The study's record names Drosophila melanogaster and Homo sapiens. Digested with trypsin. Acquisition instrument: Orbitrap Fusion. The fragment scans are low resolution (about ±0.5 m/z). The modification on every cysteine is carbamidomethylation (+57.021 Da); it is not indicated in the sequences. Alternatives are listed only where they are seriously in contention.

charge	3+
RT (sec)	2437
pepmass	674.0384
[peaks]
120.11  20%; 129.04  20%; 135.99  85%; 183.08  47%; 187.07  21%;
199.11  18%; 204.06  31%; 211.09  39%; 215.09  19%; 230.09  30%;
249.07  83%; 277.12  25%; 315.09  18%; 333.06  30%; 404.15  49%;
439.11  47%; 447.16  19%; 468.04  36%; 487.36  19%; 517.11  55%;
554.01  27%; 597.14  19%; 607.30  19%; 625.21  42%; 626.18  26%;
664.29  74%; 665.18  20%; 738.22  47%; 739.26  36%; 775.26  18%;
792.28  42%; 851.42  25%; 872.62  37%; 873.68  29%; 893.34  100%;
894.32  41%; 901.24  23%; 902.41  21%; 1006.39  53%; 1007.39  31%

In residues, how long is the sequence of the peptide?
Length: 18 residues.

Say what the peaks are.
204.06: y2, 333.06: y3, 404.15: y4, 517.11: y5, 664.29: y6, 792.28: y7, 893.34: y8, 447.16: y8^2+, 1006.39: y9, 872.62: y16^2+, 277.12: b2, 901.24: b8, 129.04: y1-H2O, 187.07: y2-NH3, 315.09: y3-H2O, 775.26: y7-NH3, 249.07: a2, 120.11: imm F, 135.99: imm Y, 665.18: y6 M+1, 894.32: y8 M+1, 1007.39: y9 M+1

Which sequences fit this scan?
LYPLLDDAIITQFLAEGK [0.99]